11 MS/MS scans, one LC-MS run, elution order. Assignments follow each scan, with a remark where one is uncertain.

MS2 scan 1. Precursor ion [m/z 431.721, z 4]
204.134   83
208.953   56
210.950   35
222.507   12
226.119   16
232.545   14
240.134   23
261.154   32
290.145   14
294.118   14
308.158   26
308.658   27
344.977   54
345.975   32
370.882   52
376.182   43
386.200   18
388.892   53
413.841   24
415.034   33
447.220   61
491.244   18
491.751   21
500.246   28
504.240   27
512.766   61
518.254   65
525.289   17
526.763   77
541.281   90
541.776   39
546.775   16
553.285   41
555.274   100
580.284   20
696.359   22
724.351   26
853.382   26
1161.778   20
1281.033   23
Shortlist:
1. (+57.02)-KAEGGGGGGRPGAPAAGDGK 20%
2. K(+57.02)AEGGGGGGRPGAPAAGDGK 10%
Peak assignments for the first candidate:
204.134   83 <y2>
208.953   56 <unassigned>
210.950   35 <unassigned>
222.507   12 <unassigned>
226.119   16 <PGA internal>
232.545   14 <unassigned>
240.134   23 <b2-NH3>
261.154   32 <unassigned>
290.145   14 <unassigned>
294.118   14 <unassigned>
308.158   26 <y7²⁺>
308.658   27 <unassigned>
344.977   54 <unassigned>
345.975   32 <unassigned>
370.882   52 <unassigned>
376.182   43 <y4>
386.200   18 <b3>
388.892   53 <unassigned>
413.841   24 <unassigned>
415.034   33 <unassigned>
447.220   61 <y5>
491.244   18 <b11²⁺>
491.751   21 <unassigned>
500.246   28 <b5>
504.240   27 <unassigned>
512.766   61 <unassigned>
518.254   65 <y6>
525.289   17 <unassigned>
526.763   77 <unassigned>
541.281   90 <unassigned>
541.776   39 <unassigned>
546.775   16 <y13-H2O²⁺>
553.285   41 <unassigned>
555.274   100 <b13²⁺>
580.284   20 <unassigned>
696.359   22 <unassigned>
724.351   26 <unassigned>
853.382   26 <unassigned>
1161.778   20 <unassigned>
1281.033   23 <unassigned>

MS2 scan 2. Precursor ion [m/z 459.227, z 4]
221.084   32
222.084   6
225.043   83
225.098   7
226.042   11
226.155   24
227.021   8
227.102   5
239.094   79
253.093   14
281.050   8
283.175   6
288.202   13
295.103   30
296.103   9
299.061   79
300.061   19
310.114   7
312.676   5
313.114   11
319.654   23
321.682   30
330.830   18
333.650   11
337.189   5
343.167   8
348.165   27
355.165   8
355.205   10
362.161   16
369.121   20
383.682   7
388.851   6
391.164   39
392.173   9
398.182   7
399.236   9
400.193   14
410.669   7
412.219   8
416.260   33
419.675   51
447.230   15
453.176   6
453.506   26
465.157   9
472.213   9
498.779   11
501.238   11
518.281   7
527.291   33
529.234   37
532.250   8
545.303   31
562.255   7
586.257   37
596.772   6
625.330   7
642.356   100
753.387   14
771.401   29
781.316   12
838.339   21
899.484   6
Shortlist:
1. (+57.02)-RGEEGHDPKEPEQLR 60%
2. RGE(+57.02)EGHDPKEPEQLR 10%
Peak assignments for the first candidate:
221.084   32 <unassigned>
222.084   6 <unassigned>
225.043   83 <unassigned>
225.098   7 <HD-CO internal>
226.042   11 <unassigned>
226.155   24 <PK internal>
227.021   8 <unassigned>
227.102   5 <EP internal>
239.094   79 <unassigned>
253.093   14 <HD internal>
281.050   8 <unassigned>
283.175   6 <unassigned>
288.202   13 <y2>
295.103   30 <unassigned>
296.103   9 <unassigned>
299.061   79 <unassigned>
300.061   19 <unassigned>
310.114   7 <GHD internal>
312.676   5 <y5-H2O²⁺>
313.114   11 <unassigned>
319.654   23 <unassigned>
321.682   30 <y5²⁺>
330.830   18 <unassigned>
333.650   11 <unassigned>
337.189   5 <unassigned>
343.167   8 <unassigned>
348.165   27 <unassigned>
355.165   8 <b9³⁺>
355.205   10 <unassigned>
362.161   16 <b6²⁺>
369.121   20 <unassigned>
383.682   7 <unassigned>
388.851   6 <unassigned>
391.164   39 <unassigned>
392.173   9 <unassigned>
398.182   7 <b10³⁺>
399.236   9 <y3-NH3>
400.193   14 <b3>
410.669   7 <b7-H2O²⁺>
412.219   8 <unassigned>
416.260   33 <y3>
419.675   51 <b7²⁺>
447.230   15 <unassigned>
453.176   6 <unassigned>
453.506   26 <unassigned>
465.157   9 <unassigned>
472.213   9 <unassigned>
498.779   11 <y8²⁺>
501.238   11 <a4>
518.281   7 <unassigned>
527.291   33 <y4-H2O>
529.234   37 <b4>
532.250   8 <b9²⁺>
545.303   31 <y4>
562.255   7 <unassigned>
586.257   37 <b5>
596.772   6 <b10²⁺>
625.330   7 <y5-NH3>
642.356   100 <y5>
753.387   14 <y6-H2O>
771.401   29 <y6>
781.316   12 <unassigned>
838.339   21 <b7>
899.484   6 <y7>

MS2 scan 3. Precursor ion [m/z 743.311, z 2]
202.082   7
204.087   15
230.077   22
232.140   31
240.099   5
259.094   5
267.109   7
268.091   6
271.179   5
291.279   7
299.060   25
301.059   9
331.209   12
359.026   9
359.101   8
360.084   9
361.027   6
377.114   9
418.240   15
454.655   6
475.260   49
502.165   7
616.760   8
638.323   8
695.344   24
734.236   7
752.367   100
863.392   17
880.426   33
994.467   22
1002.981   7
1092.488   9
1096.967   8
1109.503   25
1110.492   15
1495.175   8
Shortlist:
1. (+57.02)-DGM(+15.99)DNQGGYGSVGR 65%
2. D(+57.02)GM(+15.99)DNQGGYGSVGR 10%
Peak assignments for the first candidate:
202.082   7 <a2>
204.087   15 <unassigned>
230.077   22 <b2>
232.140   31 <y2>
240.099   5 <unassigned>
259.094   5 <unassigned>
267.109   7 <unassigned>
268.091   6 <unassigned>
271.179   5 <unassigned>
291.279   7 <unassigned>
299.060   25 <unassigned>
301.059   9 <unassigned>
331.209   12 <y3>
359.026   9 <unassigned>
359.101   8 <b3-H2O>
360.084   9 <unassigned>
361.027   6 <unassigned>
377.114   9 <b3>
418.240   15 <y4>
454.655   6 <unassigned>
475.260   49 <y5>
502.165   7 <unassigned>
616.760   8 <unassigned>
638.323   8 <y6>
695.344   24 <y7>
734.236   7 <b6>
752.367   100 <y8>
863.392   17 <y9-NH3>
880.426   33 <y9>
994.467   22 <y10>
1002.981   7 <unassigned>
1092.488   9 <unassigned>
1096.967   8 <unassigned>
1109.503   25 <y11>
1110.492   15 <unassigned>
1495.175   8 <unassigned>

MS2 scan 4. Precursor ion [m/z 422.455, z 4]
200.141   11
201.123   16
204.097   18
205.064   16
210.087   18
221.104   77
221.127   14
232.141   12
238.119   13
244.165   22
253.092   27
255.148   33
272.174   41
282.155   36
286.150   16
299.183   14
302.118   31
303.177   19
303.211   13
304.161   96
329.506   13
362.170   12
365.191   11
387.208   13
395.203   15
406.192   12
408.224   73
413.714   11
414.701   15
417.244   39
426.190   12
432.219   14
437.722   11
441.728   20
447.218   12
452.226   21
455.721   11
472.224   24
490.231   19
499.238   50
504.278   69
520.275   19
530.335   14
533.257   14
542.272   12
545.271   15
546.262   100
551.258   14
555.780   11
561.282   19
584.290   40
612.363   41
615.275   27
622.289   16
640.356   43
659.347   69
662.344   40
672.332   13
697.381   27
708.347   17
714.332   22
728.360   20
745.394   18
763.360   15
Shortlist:
1. M(+15.99)GPLGLDH(+57.02)MASSIER 15%
2. M(+15.99)GPLGLDHM(+57.02)ASSIER 5%
3. (+57.02)-M(+15.99)GPLGLDHMASSIER 5%
4. M(+15.99)GPLGLD(+57.02)HMASSIER 5%
Peak assignments for the first candidate:
200.141   11 <unassigned>
201.123   16 <unassigned>
204.097   18 <unassigned>
205.064   16 <b2>
210.087   18 <unassigned>
221.104   77 <unassigned>
221.127   14 <unassigned>
232.141   12 <unassigned>
238.119   13 <b3-CH4SO>
244.165   22 <unassigned>
253.092   27 <unassigned>
255.148   33 <unassigned>
272.174   41 <unassigned>
282.155   36 <unassigned>
286.150   16 <y2-H2O>
299.183   14 <unassigned>
302.118   31 <b3>
303.177   19 <unassigned>
303.211   13 <unassigned>
304.161   96 <y2>
329.506   13 <unassigned>
362.170   12 <unassigned>
365.191   11 <unassigned>
387.208   13 <unassigned>
395.203   15 <unassigned>
406.192   12 <unassigned>
408.224   73 <b5-CH4SO>
413.714   11 <unassigned>
414.701   15 <unassigned>
417.244   39 <y3>
426.190   12 <unassigned>
432.219   14 <unassigned>
437.722   11 <unassigned>
441.728   20 <unassigned>
447.218   12 <unassigned>
452.226   21 <unassigned>
455.721   11 <unassigned>
472.224   24 <b5>
490.231   19 <unassigned>
499.238   50 <unassigned>
504.278   69 <y4>
520.275   19 <unassigned>
530.335   14 <unassigned>
533.257   14 <unassigned>
542.272   12 <unassigned>
545.271   15 <unassigned>
546.262   100 <unassigned>
551.258   14 <unassigned>
555.780   11 <unassigned>
561.282   19 <unassigned>
584.290   40 <unassigned>
612.363   41 <unassigned>
615.275   27 <unassigned>
622.289   16 <unassigned>
640.356   43 <unassigned>
659.347   69 <unassigned>
662.344   40 <y6>
672.332   13 <unassigned>
697.381   27 <unassigned>
708.347   17 <unassigned>
714.332   22 <unassigned>
728.360   20 <unassigned>
745.394   18 <unassigned>
763.360   15 <unassigned>

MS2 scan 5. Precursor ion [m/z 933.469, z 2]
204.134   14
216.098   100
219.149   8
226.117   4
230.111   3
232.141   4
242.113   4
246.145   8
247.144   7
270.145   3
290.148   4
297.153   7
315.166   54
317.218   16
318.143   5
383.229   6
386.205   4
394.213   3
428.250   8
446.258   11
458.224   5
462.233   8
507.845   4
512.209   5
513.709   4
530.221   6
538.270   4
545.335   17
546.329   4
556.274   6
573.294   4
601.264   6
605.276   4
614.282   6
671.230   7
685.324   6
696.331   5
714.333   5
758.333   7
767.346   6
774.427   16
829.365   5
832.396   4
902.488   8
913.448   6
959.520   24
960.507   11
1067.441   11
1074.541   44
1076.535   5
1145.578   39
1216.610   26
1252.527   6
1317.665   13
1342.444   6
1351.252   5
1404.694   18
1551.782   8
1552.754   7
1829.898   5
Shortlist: none found

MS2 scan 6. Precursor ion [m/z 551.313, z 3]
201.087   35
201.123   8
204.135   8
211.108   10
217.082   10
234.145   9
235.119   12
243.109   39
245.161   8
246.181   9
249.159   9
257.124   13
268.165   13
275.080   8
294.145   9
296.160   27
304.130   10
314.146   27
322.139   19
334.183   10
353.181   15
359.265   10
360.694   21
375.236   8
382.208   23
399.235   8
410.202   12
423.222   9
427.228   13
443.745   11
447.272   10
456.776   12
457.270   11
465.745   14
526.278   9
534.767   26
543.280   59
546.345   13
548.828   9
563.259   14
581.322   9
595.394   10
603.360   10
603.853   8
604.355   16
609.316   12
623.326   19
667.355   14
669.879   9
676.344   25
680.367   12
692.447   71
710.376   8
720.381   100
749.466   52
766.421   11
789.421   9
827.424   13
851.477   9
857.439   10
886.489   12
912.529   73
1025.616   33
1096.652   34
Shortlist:
1. EALGGQALYPH(+57.02)VLVK 55%
Peak assignments:
201.087   35 <b2>
201.123   8 <unassigned>
204.135   8 <unassigned>
211.108   10 <unassigned>
217.082   10 <unassigned>
234.145   9 <unassigned>
235.119   12 <unassigned>
243.109   39 <GGQ internal>
245.161   8 <unassigned>
246.181   9 <y2>
249.159   9 <unassigned>
257.124   13 <GQA internal>
268.165   13 <unassigned>
275.080   8 <unassigned>
294.145   9 <unassigned>
296.160   27 <b3-H2O>
304.130   10 <unassigned>
314.146   27 <GGQA internal>
322.139   19 <unassigned>
334.183   10 <unassigned>
353.181   15 <b4-H2O>
359.265   10 <y3>
360.694   21 <unassigned>
375.236   8 <y6²⁺>
382.208   23 <unassigned>
399.235   8 <unassigned>
410.202   12 <b5-H2O>
423.222   9 <unassigned>
427.228   13 <unassigned>
443.745   11 <unassigned>
447.272   10 <unassigned>
456.776   12 <unassigned>
457.270   11 <unassigned>
465.745   14 <unassigned>
526.278   9 <unassigned>
534.767   26 <unassigned>
543.280   59 <unassigned>
546.345   13 <unassigned>
548.828   9 <y9²⁺>
563.259   14 <unassigned>
581.322   9 <unassigned>
595.394   10 <unassigned>
603.360   10 <PH(+57.02)VLV internal>
603.853   8 <unassigned>
604.355   16 <unassigned>
609.316   12 <unassigned>
623.326   19 <unassigned>
667.355   14 <unassigned>
669.879   9 <y12²⁺>
676.344   25 <unassigned>
680.367   12 <unassigned>
692.447   71 <unassigned>
710.376   8 <unassigned>
720.381   100 <unassigned>
749.466   52 <y6>
766.421   11 <unassigned>
789.421   9 <unassigned>
827.424   13 <unassigned>
851.477   9 <unassigned>
857.439   10 <unassigned>
886.489   12 <unassigned>
912.529   73 <y7>
1025.616   33 <y8>
1096.652   34 <y9>

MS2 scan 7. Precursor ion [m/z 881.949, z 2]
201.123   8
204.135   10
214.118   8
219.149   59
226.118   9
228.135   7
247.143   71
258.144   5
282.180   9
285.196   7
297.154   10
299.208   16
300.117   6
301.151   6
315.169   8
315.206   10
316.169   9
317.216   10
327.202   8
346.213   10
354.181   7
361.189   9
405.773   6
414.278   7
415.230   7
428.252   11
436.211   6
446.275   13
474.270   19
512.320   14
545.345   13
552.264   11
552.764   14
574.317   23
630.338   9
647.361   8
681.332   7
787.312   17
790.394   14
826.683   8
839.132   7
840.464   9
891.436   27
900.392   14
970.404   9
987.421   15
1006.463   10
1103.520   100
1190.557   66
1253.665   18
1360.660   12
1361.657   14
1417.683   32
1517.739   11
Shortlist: no confident match

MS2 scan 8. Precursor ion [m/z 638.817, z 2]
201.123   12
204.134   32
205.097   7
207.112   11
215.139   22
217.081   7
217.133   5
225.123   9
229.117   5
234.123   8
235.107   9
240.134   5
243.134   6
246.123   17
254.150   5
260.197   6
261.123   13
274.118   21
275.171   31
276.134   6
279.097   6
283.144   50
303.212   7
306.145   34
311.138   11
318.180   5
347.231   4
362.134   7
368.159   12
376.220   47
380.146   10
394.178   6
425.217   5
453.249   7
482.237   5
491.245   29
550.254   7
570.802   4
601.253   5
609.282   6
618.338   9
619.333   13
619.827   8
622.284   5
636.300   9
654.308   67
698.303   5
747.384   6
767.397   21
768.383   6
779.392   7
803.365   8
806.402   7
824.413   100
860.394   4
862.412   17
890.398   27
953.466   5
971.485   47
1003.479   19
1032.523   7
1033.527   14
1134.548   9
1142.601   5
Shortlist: unknown

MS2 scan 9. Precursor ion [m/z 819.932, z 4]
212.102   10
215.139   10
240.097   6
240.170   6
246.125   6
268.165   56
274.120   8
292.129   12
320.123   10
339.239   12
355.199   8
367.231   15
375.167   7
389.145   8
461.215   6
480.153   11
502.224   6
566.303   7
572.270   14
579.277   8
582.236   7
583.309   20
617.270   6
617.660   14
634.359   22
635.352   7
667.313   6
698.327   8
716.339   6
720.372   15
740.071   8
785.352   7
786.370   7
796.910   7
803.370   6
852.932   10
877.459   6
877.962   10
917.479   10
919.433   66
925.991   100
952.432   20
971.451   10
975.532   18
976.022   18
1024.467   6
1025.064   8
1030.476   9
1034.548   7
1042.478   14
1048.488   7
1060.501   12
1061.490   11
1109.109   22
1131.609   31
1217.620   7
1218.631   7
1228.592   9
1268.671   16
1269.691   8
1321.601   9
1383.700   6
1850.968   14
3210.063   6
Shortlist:
1. TIGC(+57.02)NAVSWAPAVVPGSLIDHPSGQKPNYIK 90%
Peak assignments:
212.102   10 <PN internal>
215.139   10 <b2>
240.097   6 <unassigned>
240.170   6 <unassigned>
246.125   6 <SW-CO internal>
268.165   56 <PAV internal>
274.120   8 <SW internal>
292.129   12 <unassigned>
320.123   10 <unassigned>
339.239   12 <unassigned>
355.199   8 <PGSL internal>
367.231   15 <PAVV internal>
375.167   7 <PNY internal>
389.145   8 <unassigned>
461.215   6 <unassigned>
480.153   11 <unassigned>
502.224   6 <unassigned>
566.303   7 <y10²⁺>
572.270   14 <unassigned>
579.277   8 <unassigned>
582.236   7 <unassigned>
583.309   20 <PGSLID internal>
617.270   6 <b6>
617.660   14 <y17³⁺>
634.359   22 <y5>
635.352   7 <unassigned>
667.313   6 <unassigned>
698.327   8 <b7-H2O>
716.339   6 <b7>
720.372   15 <unassigned>
740.071   8 <unassigned>
785.352   7 <b8-H2O>
786.370   7 <unassigned>
796.910   7 <y14-NH3²⁺>
803.370   6 <b8>
852.932   10 <unassigned>
877.459   6 <y16²⁺>
877.962   10 <y16²⁺ isotope>
917.479   10 <y17-NH3²⁺>
919.433   66 <unassigned>
925.991   100 <y17²⁺>
952.432   20 <unassigned>
971.451   10 <b9-H2O>
975.532   18 <y18²⁺>
976.022   18 <unassigned>
1024.467   6 <unassigned>
1025.064   8 <y19²⁺>
1030.476   9 <unassigned>
1034.548   7 <y9>
1042.478   14 <b10-H2O>
1048.488   7 <unassigned>
1060.501   12 <b10>
1061.490   11 <unassigned>
1109.109   22 <y21²⁺>
1131.609   31 <y10>
1217.620   7 <unassigned>
1218.631   7 <unassigned>
1228.592   9 <b12>
1268.671   16 <y11>
1269.691   8 <unassigned>
1321.601   9 <unassigned>
1383.700   6 <y12>
1850.968   14 <y17>
3210.063   6 <unassigned>

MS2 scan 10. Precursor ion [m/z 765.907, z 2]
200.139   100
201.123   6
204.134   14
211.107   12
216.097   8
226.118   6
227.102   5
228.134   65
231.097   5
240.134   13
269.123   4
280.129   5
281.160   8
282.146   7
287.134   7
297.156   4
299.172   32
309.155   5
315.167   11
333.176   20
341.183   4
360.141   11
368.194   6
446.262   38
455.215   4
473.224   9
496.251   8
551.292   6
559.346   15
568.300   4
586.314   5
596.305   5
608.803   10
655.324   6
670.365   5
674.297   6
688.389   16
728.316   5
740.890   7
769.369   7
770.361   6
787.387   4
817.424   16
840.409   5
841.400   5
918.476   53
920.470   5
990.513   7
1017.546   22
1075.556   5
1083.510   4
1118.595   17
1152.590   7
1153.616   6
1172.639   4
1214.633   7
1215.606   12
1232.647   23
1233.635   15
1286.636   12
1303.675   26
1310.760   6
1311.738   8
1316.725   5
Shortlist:
1. NLANTVTEEILEK(+57.02) 65%
2. NLANTVTEEILE(+57.02)K 10%
Peak assignments for the first candidate:
200.139   100 <a2>
201.123   6 <TV internal>
204.134   14 <y1>
211.107   12 <b2-NH3>
216.097   8 <NT internal>
226.118   6 <unassigned>
227.102   5 <unassigned>
228.134   65 <b2>
231.097   5 <TE internal>
240.134   13 <unassigned>
269.123   4 <ANT-H2O internal>
280.129   5 <unassigned>
281.160   8 <b3-H2O>
282.146   7 <b3-NH3>
287.134   7 <ANT internal>
297.156   4 <unassigned>
299.172   32 <b3>
309.155   5 <unassigned>
315.167   11 <y2-H2O>
333.176   20 <y2>
341.183   4 <unassigned>
360.141   11 <TEE internal>
368.194   6 <unassigned>
446.262   38 <y3>
455.215   4 <unassigned>
473.224   9 <TEEI internal>
496.251   8 <b5-H2O>
551.292   6 <y9-NH3²⁺>
559.346   15 <y4>
568.300   4 <unassigned>
586.314   5 <unassigned>
596.305   5 <b6-NH3>
608.803   10 <unassigned>
655.324   6 <unassigned>
670.365   5 <unassigned>
674.297   6 <unassigned>
688.389   16 <y5>
728.316   5 <unassigned>
740.890   7 <unassigned>
769.369   7 <unassigned>
770.361   6 <unassigned>
787.387   4 <unassigned>
817.424   16 <y6>
840.409   5 <unassigned>
841.400   5 <unassigned>
918.476   53 <y7>
920.470   5 <unassigned>
990.513   7 <unassigned>
1017.546   22 <y8>
1075.556   5 <unassigned>
1083.510   4 <unassigned>
1118.595   17 <y9>
1152.590   7 <unassigned>
1153.616   6 <unassigned>
1172.639   4 <unassigned>
1214.633   7 <y10-H2O>
1215.606   12 <y10-NH3>
1232.647   23 <y10>
1233.635   15 <unassigned>
1286.636   12 <unassigned>
1303.675   26 <y11>
1310.760   6 <unassigned>
1311.738   8 <unassigned>
1316.725   5 <unassigned>

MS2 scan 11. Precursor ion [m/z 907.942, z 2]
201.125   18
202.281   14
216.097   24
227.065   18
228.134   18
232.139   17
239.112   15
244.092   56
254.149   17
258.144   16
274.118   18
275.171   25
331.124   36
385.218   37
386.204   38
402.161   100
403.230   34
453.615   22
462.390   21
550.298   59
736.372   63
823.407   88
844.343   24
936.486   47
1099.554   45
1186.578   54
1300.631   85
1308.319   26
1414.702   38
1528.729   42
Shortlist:
1. ASQDINSYLSWFQQK 99%
Peak assignments:
201.125   18 <LS internal>
202.281   14 <unassigned>
216.097   24 <SQ internal>
227.065   18 <unassigned>
228.134   18 <IN internal>
232.139   17 <unassigned>
239.112   15 <unassigned>
244.092   56 <QD internal>
254.149   17 <unassigned>
258.144   16 <y2-NH3>
274.118   18 <SW internal>
275.171   25 <y2>
331.124   36 <SQD internal>
385.218   37 <y3-H2O>
386.204   38 <y3-NH3>
402.161   100 <b4>
403.230   34 <y3>
453.615   22 <unassigned>
462.390   21 <unassigned>
550.298   59 <y4>
736.372   63 <y5>
823.407   88 <y6>
844.343   24 <unassigned>
936.486   47 <y7>
1099.554   45 <y8>
1186.578   54 <y9>
1300.631   85 <y10>
1308.319   26 <unassigned>
1414.702   38 <unassigned>
1528.729   42 <y12>

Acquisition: Material from Homo sapiens was analysed. Sample conditions: strain: HEK293T; material: cells; genotype: wild type. Enzymatic digestion was performed using trypsin. Instrument = Q Exactive; fragmentation = HCD.